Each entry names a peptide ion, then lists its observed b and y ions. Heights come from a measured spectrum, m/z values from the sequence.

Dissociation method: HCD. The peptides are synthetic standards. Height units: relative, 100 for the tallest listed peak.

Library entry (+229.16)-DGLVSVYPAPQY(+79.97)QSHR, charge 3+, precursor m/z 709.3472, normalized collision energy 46
175.119 36 y1
312.178 12 y2
345.197 19 b1
399.210 10 y3
402.219 36 b2
449.682 1 y6(2+)
498.208 11 y7(2+)
515.303 100 b3
527.268 8 y4
533.727 1 y8(2+)
614.371 67 b4
701.403 82 b5
770.298 11 y5
800.472 16 b6
898.357 7 y6
963.535 4 b7
995.409 18 y7
1163.499 7 y9

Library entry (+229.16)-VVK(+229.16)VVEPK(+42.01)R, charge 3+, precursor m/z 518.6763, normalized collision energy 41
175.119 100 y1
329.239 38 b1
345.224 4 y2
393.286 33 b3(2+)
428.307 19 b2
442.277 87 y3
442.820 60 b4(2+)
492.355 54 b5(2+)
556.876 93 b6(2+)
563.861 16 y7(2+)
571.320 10 y4
605.402 11 b7(2+)
613.395 38 y8(2+)
670.388 16 y5
690.455 13 b8(2+)
769.457 15 y6
785.565 3 b3
884.633 4 b4
983.702 2 b5
1112.744 4 b6

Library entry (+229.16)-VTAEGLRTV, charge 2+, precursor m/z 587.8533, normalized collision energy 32
118.086 4 y1
219.134 26 y2
329.239 57 b1
375.235 4 y3
430.286 14 b2
478.790 100 b7(2+)
501.323 15 b3
529.314 28 b8(2+)
545.341 57 y5
630.366 62 b4
674.383 7 y6
687.387 28 b5
745.420 12 y7
800.472 21 b6
846.468 45 y8

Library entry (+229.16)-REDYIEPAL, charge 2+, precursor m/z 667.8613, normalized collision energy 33
132.102 4 y1
203.139 15 y2
300.192 72 y3
386.271 2 b1
397.206 15 b4(2+)
429.234 5 y4
453.748 17 b5(2+)
518.269 100 b6(2+)
566.795 59 b7(2+)
602.314 56 b8(2+)
630.341 25 b3
705.382 1 y6
793.404 9 b4
906.488 13 b5
1035.531 55 b6
1203.621 3 b8

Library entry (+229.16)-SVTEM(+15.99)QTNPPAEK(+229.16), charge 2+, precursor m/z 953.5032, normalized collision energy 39
317.202 26 b1
376.276 35 y1
416.271 19 b2
505.318 13 y2
517.318 17 b3
576.355 10 y3
646.361 29 b4
673.408 27 y4
770.461 100 y5
793.396 6 b5
884.504 12 y6
985.552 7 y7
1022.503 3 b7
1136.546 5 b8

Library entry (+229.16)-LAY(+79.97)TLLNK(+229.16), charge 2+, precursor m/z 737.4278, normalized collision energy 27
343.254 100 b1
376.276 50 y1
414.291 31 b2
490.319 52 y2
603.403 30 y3
657.321 19 b3
716.487 15 y4
758.369 11 b4
817.534 16 y5
871.453 22 b5
984.537 34 b6
1060.564 22 y6
1098.580 32 b7
1131.601 60 y7

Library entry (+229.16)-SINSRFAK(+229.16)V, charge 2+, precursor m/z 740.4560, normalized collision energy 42
317.202 100 b1
394.235 10 b5(2+)
425.279 4 y5(2+)
430.286 39 b2
467.769 5 b6(2+)
468.795 9 y6(2+)
475.344 34 y2
544.329 43 b3
546.381 38 y3
582.359 4 y8(2+)
631.361 21 b4
681.917 28 b8(2+)
693.450 41 y4
787.462 23 b5
934.531 10 b6
936.583 5 y6
1005.568 19 b7
1050.626 10 y7
1163.710 13 y8

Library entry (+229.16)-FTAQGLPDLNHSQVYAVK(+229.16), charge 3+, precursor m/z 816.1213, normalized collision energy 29
376.276 77 y1
377.239 11 b1
475.344 30 y2
478.286 10 b2
546.381 49 y3
580.835 19 y8(2+)
637.856 6 y9(2+)
677.382 19 b4
694.398 7 y10(2+)
709.445 100 y4
712.380 30 b11(2+)
734.403 46 b5
755.896 31 b12(2+)
800.438 20 y12(2+)
808.513 45 y5
819.925 28 b13(2+)
847.488 95 b6
869.460 34 b14(2+)
936.572 43 y6
950.991 8 b15(2+)
986.510 11 b16(2+)
1023.604 60 y7
1036.044 6 b17(2+)
1059.567 52 b8
1160.662 14 y8
1172.651 16 b9
1274.705 7 y9
1286.694 49 b10

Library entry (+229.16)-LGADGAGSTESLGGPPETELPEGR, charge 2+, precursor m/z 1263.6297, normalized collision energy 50
175.119 39 y1
232.140 76 y2
343.254 57 b1
361.183 5 y3
400.276 60 b2
458.236 39 y4
471.313 26 b3
571.320 32 y5
586.340 100 b4
643.361 41 b5
700.362 5 y6
714.398 24 b6
771.420 25 b7
801.410 11 y7
858.452 14 b8
930.453 2 y8
959.500 6 b9
1027.505 3 y9
1088.542 9 b10
1124.558 4 y10
1175.574 6 b11
1181.580 2 y11
1238.601 3 y12
1345.680 2 b13
1351.685 1 y13
1402.701 1 b14
1438.717 1 y14

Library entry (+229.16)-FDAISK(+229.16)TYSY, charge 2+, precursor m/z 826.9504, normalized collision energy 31
182.081 5 y1
377.239 25 b1
492.266 100 b2
560.842 43 b6(2+)
563.303 39 b3
611.366 38 b7(2+)
676.387 37 b4
692.897 45 b8(2+)
736.414 57 b9(2+)
763.419 10 b5
890.482 16 y5
977.514 44 y6
1090.598 19 y7
1161.635 54 y8
1276.662 28 y9

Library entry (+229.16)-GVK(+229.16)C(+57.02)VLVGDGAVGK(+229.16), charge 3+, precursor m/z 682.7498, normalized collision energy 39
287.192 7 b1
372.263 6 b3(2+)
376.276 16 y1
386.260 7 b2
433.297 62 y2
452.278 46 b4(2+)
501.812 91 b5(2+)
532.366 31 y3
558.354 100 b6(2+)
603.403 7 y4
607.888 35 b7(2+)
636.399 9 b8(2+)
660.424 48 y5
693.913 37 b9(2+)
722.423 22 b10(2+)
757.942 15 b11(2+)
775.451 10 y6
807.476 4 b12(2+)
830.995 3 y12(2+)
832.473 40 y7
835.987 1 b13(2+)
903.549 4 b4
931.541 17 y8
1002.617 5 b5
1044.625 6 y9
1115.701 5 b6
1214.770 2 b7
1386.818 1 b9

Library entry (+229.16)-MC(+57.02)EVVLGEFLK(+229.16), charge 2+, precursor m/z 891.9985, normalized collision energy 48
361.211 42 b1
376.276 40 y1
489.360 13 y2
521.241 36 b2
636.428 8 y3
650.284 100 b3
749.352 51 b4
765.471 2 y4
822.492 7 y5
848.421 22 b5
935.576 4 y6
961.505 6 b6
1018.526 5 b7
1034.645 1 y7
1147.569 2 b8